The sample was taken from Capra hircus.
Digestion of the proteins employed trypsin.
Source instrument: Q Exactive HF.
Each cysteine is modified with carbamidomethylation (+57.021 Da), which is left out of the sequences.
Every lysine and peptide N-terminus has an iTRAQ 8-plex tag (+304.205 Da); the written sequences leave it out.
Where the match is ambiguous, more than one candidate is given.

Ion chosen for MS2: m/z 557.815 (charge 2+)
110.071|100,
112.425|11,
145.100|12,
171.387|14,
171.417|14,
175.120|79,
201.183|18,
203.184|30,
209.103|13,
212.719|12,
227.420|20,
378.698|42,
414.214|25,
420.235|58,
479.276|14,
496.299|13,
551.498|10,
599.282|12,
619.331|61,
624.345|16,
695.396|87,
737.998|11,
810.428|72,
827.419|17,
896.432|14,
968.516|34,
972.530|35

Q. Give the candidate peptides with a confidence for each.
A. DAQHALR
Reliability: 98%
Other candidates: nothing close

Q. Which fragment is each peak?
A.
| m/z | ion |
|---|---|
| 175.12 | y1 |
| 496.30 | y4 |
| 624.35 | y5 |
| 695.40 | y6 |
| 420.24 | b1 |
| 619.33 | b3 |
| 378.70 | b4++ |
| 827.42 | b5 |
| 414.21 | b5++ |
| 479.28 | y4-NH3 |
| 209.10 | int HA |
| 110.07 | Imm-H |

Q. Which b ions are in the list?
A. b1, b3, b4 and b5.

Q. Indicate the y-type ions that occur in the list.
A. y1, y4, y5 and y6.

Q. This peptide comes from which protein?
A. Replication factor C subunit 3 (A0A8C2PCA7), residues 143 to 149 (not unique: other genes encoding it, 1).